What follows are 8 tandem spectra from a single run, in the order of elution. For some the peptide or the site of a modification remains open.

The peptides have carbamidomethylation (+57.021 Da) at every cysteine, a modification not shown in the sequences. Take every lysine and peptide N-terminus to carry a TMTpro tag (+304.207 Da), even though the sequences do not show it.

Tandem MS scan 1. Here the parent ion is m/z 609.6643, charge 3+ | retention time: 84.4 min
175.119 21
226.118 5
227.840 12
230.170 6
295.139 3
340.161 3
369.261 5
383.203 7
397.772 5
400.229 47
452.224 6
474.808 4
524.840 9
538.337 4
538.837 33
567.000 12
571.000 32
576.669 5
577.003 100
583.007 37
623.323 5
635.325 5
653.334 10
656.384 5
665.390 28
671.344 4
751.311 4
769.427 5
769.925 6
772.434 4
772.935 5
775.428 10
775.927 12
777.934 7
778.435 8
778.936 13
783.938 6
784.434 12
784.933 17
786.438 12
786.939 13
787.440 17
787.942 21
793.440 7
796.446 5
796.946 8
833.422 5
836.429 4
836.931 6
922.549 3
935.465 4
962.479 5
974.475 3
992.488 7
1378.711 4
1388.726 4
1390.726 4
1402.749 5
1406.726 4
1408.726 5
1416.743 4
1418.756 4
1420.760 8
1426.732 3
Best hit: KGPGQPSS[+79.9663]PQR
Estimated confidence: 90%
Also possible: KGPGQPS[+79.9663]SPQR (prob. 5%)
Precursor error: +0.8 ppm
Intensity explained: 41%
Bond coverage: 6 of 10
Taxon: Homo sapiens
Identified fragments under the best match:
mz,ion
175.119,y1
400.229,y3
751.311,y6
369.261,b1(2+)
397.772,b2(2+)
474.808,b4(2+)
538.837,b5(2+)
383.203,y3-NH3
653.334,y6-H3PO4
935.465,y9-H3PO4
992.488,y10-H3PO4
665.390,b8-H3PO4(2+)
577.003,precursor-H3PO4(3+)
226.118,int(QP)
340.161,int(GPGQ)

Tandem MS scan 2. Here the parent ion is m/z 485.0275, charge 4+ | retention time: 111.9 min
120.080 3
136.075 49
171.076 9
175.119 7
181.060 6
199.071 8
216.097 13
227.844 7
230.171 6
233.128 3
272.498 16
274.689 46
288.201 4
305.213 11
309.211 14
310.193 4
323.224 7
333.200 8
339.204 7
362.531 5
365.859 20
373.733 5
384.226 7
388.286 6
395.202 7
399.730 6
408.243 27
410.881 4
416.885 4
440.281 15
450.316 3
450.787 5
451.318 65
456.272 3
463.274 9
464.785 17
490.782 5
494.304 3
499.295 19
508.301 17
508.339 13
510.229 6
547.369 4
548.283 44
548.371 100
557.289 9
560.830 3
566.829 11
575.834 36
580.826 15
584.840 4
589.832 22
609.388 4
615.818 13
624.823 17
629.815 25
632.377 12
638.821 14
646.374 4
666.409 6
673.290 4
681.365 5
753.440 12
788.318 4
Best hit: RRES[+79.9663]LSYIPK
Estimated confidence: 99%
Also possible: none in contention
Precursor error: +0.9 ppm
Intensity explained: 54%
Bond coverage: 6 of 9
Taxon: Homo sapiens
Identified fragments:
mz,ion
451.318,y1
548.371,y2
274.689,y2(2+)
309.211,b2(2+)
373.733,b3(2+)
557.289,b6(2+)
638.821,b7(2+)
408.243,b4-H3PO4(2+)
464.785,b5-H3PO4(2+)
508.301,b6-H3PO4(2+)
548.283,b6-H2O(2+)
589.832,b7-H3PO4(2+)
629.815,b7-H2O(2+)
646.374,b8-H3PO4(2+)
136.075,Y immonium
305.213,intact tag

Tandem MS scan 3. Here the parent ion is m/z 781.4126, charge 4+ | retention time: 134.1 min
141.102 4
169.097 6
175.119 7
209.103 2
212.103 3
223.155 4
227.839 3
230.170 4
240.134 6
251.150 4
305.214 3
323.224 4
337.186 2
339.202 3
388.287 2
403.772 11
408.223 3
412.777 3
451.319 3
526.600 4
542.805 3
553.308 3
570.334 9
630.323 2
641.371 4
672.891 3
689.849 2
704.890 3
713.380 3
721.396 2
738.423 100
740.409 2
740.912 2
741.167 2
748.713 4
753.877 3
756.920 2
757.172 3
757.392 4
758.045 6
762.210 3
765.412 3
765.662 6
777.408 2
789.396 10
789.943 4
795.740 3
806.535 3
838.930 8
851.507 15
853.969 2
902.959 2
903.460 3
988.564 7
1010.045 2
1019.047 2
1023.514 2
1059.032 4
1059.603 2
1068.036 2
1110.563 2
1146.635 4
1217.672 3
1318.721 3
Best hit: KS[+79.9663]PTM[+15.9949]EQAVQTASAHLPAPAAVGR
Estimated confidence: 95%
Also possible: none in contention
Precursor error: -0.9 ppm
Intensity explained: 84%
Bond coverage: 14 of 23
Taxon: Homo sapiens
Identified fragments:
mz,ion
175.119,y1
570.334,y6
641.371,y7
738.423,y8
851.507,y9
988.564,y10
1059.603,y11
1146.635,y12
1217.672,y13
1318.721,y14
689.849,b6(2+)
753.877,b7(2+)
789.396,b8(2+)
838.930,b9(2+)
902.959,b10(2+)
1068.036,b14(2+)
758.045,b15(3+)
795.740,b16(3+)
553.308,y6-NH3
721.396,y8-NH3
806.535,b2-H3PO4
403.772,b2-H3PO4(2+)
542.805,b4-H2O(2+)
704.890,b7-H3PO4(2+)
740.409,b8-H3PO4(2+)
789.943,b9-H3PO4(2+)
853.969,b10-H3PO4(2+)
1023.514,b13-H2O(2+)
1019.047,b14-H3PO4(2+)
1059.032,b14-H2O(2+)
756.920,precursor-H3PO4(4+)
765.412,precursor-CH4SO(4+)
141.102,int(PA-CO)
169.097,int(PA)
209.103,int(AH)
223.155,int(HL-CO)
240.134,int(APA)
251.150,int(HL)
337.186,int(PAPA)
339.202,int(PAAV)
408.223,int(PAPAA)
305.214,intact tag
740.912,b8-H3PO4(2+) M+1
757.172,precursor-H3PO4(4+) M+1
765.662,precursor-CH4SO(4+) M+1
903.460,b10(2+) M+1

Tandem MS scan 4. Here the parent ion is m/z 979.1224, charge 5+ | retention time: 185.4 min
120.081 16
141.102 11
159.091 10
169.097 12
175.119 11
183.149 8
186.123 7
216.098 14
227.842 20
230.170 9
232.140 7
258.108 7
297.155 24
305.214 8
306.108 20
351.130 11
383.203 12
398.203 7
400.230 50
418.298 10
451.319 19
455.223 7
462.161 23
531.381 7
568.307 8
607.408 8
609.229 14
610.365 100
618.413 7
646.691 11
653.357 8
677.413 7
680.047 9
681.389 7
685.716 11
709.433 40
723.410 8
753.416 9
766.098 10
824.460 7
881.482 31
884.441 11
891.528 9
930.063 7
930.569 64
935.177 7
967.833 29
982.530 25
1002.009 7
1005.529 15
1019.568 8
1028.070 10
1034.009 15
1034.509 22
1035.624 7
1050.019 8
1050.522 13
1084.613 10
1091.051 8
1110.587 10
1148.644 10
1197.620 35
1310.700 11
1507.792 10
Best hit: KKS[+79.9663]M[+15.9949]EELTVIQCTSQELPAQTGLLSQTGDVPLPAGR
Estimated confidence: 45%
Also possible: KKSM[+15.9949]EELT[+79.9663]VIQCTSQELPAQTGLLSQTGDVPLPAGR (prob. 40%)
Taxon: Homo sapiens
Identified fragments under the best match:
mz,ion
175.119,y1
232.140,y2
400.230,y4
610.365,y6
709.433,y7
824.460,y8
881.482,y9
982.530,y10
1110.587,y11
1197.620,y12
1310.700,y13
1028.070,b9(2+)
685.716,b9(3+)
1084.613,b10(2+)
723.410,b10(3+)
1148.644,b11(2+)
766.098,b11(3+)
967.833,b16(3+)
1507.792,b17(2+)
1005.529,b17(3+)
383.203,y4-NH3
1035.624,b10-H3PO4(2+)
141.102,int(PA-CO)
169.097,int(PA)
216.098,int(SQ)
258.108,int(QE)
297.155,int(PAQ)
398.203,int(PAQT)
455.223,int(PAQTG)
568.307,int(PAQTGL)
305.214,intact tag

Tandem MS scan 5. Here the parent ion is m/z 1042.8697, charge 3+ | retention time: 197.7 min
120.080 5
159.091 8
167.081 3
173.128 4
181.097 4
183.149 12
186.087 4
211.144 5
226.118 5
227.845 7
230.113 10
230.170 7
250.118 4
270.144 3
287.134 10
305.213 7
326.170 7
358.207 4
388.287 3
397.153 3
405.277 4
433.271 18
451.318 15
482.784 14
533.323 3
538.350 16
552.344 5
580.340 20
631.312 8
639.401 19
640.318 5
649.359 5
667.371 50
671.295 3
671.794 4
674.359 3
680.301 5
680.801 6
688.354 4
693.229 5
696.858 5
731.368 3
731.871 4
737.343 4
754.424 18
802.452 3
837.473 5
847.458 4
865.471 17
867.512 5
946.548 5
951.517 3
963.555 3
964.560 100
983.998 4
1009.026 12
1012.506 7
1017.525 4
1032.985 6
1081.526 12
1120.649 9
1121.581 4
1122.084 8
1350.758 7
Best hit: QFSPTM[+15.9949]S[+79.9663]PTLSSITQGVPLDTSK
Estimated confidence: 95%
Also possible: none in contention
Precursor error: +0.6 ppm
Intensity explained: 70%
Bond coverage: 12 of 22
Taxon: Homo sapiens
Identified fragments:
mz,ion
451.318,y1
538.350,y2
639.401,y3
754.424,y4
867.512,y5
964.560,y6
482.784,y6(2+)
1120.649,y8
433.271,b1
580.340,b2
667.371,b3
865.471,b5
1012.506,b6
946.548,y6-H2O
649.359,b3-H2O
847.458,b5-H2O
1081.526,b7-H3PO4
405.277,a1
552.344,a2
837.473,a5
183.149,int(PL-CO)
186.087,int(QG)
211.144,int(PL)
230.113,int(TQ)
287.134,int(TQG)
326.170,int(PLD)
120.080,F immonium
305.213,intact tag

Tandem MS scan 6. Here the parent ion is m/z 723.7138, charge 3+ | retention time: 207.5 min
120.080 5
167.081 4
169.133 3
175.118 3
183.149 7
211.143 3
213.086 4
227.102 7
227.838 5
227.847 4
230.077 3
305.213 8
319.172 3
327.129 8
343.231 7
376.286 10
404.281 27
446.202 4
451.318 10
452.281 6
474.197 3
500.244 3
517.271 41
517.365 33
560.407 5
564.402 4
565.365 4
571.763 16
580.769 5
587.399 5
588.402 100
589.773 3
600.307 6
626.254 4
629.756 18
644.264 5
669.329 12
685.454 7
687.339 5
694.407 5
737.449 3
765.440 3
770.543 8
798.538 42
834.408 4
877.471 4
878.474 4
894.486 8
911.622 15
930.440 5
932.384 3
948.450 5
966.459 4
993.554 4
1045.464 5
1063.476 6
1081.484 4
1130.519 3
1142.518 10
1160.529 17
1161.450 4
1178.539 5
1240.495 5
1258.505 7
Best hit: VLAPILPDNFST[+79.9663]PTGSR
Estimated confidence: 95%
Also possible: none in contention
Precursor error: -0.3 ppm
Intensity explained: 71%
Bond coverage: 11 of 16
Taxon: Homo sapiens
Identified fragments:
mz,ion
175.118,y1
319.172,y3
517.271,y5
932.384,y8
1161.450,y10
1258.505,y11
629.756,y11(2+)
404.281,b1
517.365,b2
588.402,b3
685.454,b4
798.538,b5
911.622,b6
500.244,y5-NH3
600.307,y6-H3PO4
687.339,y7-H3PO4
834.408,y8-H3PO4
948.450,y9-H3PO4
1063.476,y10-H3PO4
1160.529,y11-H3PO4
1240.495,y11-H2O
580.769,y11-H3PO4(2+)
376.286,a1
560.407,a3
770.543,a5
183.149,int(PI-CO)
211.143,int(PI)
213.086,int(PD)
230.077,int(DN)
327.129,int(PDN)
474.197,int(PDNF)
120.080,F immonium
305.213,intact tag

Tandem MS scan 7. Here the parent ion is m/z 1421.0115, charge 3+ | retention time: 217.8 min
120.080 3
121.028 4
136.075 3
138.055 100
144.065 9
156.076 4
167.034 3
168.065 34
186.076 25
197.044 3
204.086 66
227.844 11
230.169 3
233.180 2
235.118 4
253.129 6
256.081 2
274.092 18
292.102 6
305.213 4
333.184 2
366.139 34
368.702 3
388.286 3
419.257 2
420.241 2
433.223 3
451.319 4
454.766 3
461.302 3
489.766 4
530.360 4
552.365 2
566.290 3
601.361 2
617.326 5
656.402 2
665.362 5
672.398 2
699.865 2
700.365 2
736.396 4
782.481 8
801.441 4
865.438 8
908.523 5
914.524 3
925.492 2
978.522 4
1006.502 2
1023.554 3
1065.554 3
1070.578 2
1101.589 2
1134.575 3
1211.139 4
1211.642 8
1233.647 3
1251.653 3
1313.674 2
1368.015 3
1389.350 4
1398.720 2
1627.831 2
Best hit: NM[+15.9949]VAELSSVFLDSLYSTDTVTQGSQM[+15.9949]NGS[+79.9663]PKPH
Estimated confidence: 85%
Also possible: none in contention
Precursor error: -3.0 ppm
Intensity explained: 19%
Bond coverage: 13 of 32
Taxon: Homo sapiens
Identified fragments:
mz,ion
156.076,y1
253.129,y2
782.481,y4
1006.502,y6
419.257,b1
566.290,b2
665.362,b3
736.396,b4
865.438,b5
978.522,b6
1065.554,b7
1251.653,b9
1398.720,b10
235.118,y2-H2O
908.523,y6-H3PO4
454.766,y6-H3PO4(2+)
601.361,b3-CH4SO
672.398,b4-CH4SO
801.441,b5-CH4SO
914.524,b6-CH4SO
1134.575,b8-H2O
1233.647,b9-H2O
120.080,F immonium
136.075,Y immonium
305.213,intact tag

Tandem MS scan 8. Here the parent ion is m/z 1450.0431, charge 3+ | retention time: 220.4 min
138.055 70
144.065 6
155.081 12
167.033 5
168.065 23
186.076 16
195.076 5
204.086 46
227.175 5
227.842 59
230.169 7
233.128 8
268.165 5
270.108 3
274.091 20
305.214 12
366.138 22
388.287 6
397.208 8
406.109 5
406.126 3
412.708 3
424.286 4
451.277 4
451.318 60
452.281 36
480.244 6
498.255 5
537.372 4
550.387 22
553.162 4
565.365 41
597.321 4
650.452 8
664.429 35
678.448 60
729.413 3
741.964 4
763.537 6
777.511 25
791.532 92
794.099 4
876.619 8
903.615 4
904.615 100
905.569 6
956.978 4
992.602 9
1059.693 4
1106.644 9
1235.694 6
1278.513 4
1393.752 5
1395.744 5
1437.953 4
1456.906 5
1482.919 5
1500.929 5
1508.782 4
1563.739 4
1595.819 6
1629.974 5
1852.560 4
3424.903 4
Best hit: FLLLLPGLETVEM[+15.9949]M[+15.9949]EES[+79.9663]SGPYSDGTENSQLNVK
Estimated confidence: 50%
Also possible: FLLLLPGLETVEM[+15.9949]M[+15.9949]EESS[+79.9663]GPYSDGTENSQLNVK (prob. 45%)
Taxon: Homo sapiens
Identified fragments under the best match:
mz,ion
451.318,y1
550.387,y2
664.429,y3
777.511,y4
905.569,y5
992.602,y6
1106.644,y7
1235.694,y8
1393.752,y10
1508.782,y11
1595.819,y12
956.978,y15(2+)
452.281,b1
565.365,b2
678.448,b3
791.532,b4
904.615,b5
1500.929,b11
1629.974,b12
1482.919,b11-H2O
424.286,a1
537.372,a2
650.452,a3
763.537,a4
876.619,a5
155.081,int(PG)
227.175,int(LL)
268.165,int(LPG)
397.208,int(PGLE)
406.126,int(M[+15.9949]EE)
498.255,int(PGLET)
553.162,int(EM[+15.9949]M[+15.9949]E)
597.321,int(PGLETV)
305.214,intact tag

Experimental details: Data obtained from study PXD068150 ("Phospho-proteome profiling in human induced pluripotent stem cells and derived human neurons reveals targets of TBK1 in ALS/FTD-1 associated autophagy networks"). In terms of species, the sample is from Homo sapiens. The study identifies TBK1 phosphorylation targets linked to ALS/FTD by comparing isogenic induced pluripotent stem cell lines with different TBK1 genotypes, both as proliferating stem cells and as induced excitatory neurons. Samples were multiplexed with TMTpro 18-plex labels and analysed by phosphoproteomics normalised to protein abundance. Sample details: method: TMTpro 18-plex, Orbitrap HCD MS2. Proteolysis: trypsin. Which fragmentation method? HCD.